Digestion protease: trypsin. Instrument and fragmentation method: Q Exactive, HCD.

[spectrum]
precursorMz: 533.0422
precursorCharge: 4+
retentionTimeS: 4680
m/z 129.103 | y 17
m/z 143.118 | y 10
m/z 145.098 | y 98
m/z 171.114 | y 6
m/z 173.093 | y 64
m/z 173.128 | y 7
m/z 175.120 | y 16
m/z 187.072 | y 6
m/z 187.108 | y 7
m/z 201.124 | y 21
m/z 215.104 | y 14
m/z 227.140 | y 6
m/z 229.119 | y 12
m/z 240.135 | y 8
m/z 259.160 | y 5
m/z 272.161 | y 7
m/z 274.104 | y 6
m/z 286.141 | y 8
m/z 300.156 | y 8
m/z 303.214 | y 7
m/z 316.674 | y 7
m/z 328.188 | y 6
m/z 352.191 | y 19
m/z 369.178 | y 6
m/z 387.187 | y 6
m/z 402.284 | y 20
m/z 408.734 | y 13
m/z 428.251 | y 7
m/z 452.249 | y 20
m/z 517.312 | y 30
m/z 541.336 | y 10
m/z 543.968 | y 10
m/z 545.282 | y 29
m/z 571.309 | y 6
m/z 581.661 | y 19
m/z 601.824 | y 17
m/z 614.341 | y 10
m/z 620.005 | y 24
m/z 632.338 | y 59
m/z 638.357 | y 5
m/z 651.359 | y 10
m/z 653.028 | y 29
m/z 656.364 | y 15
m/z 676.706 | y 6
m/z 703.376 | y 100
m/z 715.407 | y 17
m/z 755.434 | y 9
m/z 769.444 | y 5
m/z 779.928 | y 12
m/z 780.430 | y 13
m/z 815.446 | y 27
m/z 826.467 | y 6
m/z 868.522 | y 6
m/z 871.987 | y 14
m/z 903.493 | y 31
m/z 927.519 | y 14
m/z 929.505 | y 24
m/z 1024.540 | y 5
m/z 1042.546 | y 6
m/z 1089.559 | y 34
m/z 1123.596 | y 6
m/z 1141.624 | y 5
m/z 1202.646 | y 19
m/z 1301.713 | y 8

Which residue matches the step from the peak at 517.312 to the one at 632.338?
Gap 115.026: aspartate (D), residue mass 115.027.

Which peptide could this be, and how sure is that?
TAVDLAEKVIGESLADDVKR
Probability correct: 0.99
Close rivals: nothing close

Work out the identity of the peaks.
{"y1": 175.120, "y2": 303.214, "y3": 402.284, "y4": 517.312, "y4²⁺": 259.160, "y5": 632.338, "y5²⁺": 316.674, "y6": 703.376, "y6²⁺": 352.191, "y7²⁺": 408.734, "y8": 903.493, "y8²⁺": 452.249, "y10": 1089.559, "y10²⁺": 545.282, "y11": 1202.646, "y11²⁺": 601.824, "y12": 1301.713, "y12²⁺": 651.359, "y13²⁺": 715.407, "y14²⁺": 779.928, "y15²⁺": 815.446, "y15³⁺": 543.968, "y16²⁺": 871.987, "y16³⁺": 581.661, "y17²⁺": 929.505, "y17³⁺": 620.005, "y18³⁺": 653.028, "y19³⁺": 676.706, "b2": 173.093, "b3": 272.161, "b4": 387.187, "b6": 571.309, "b9": 927.519, "b4-H2O": 369.178, "a2": 145.098, "AV-CO internal": 143.118, "AV internal": 171.114, "SL-CO internal": 173.128, "GE internal": 187.072, "VD-CO internal": 187.108, "SL internal": 201.124, "VD internal": 215.104, "DL internal": 229.119, "GES internal": 274.104, "AVD internal": 286.141, "DLA internal": 300.156, "VDL internal": 328.188, "AEKV internal": 428.251, "y14²⁺ M+1": 780.430}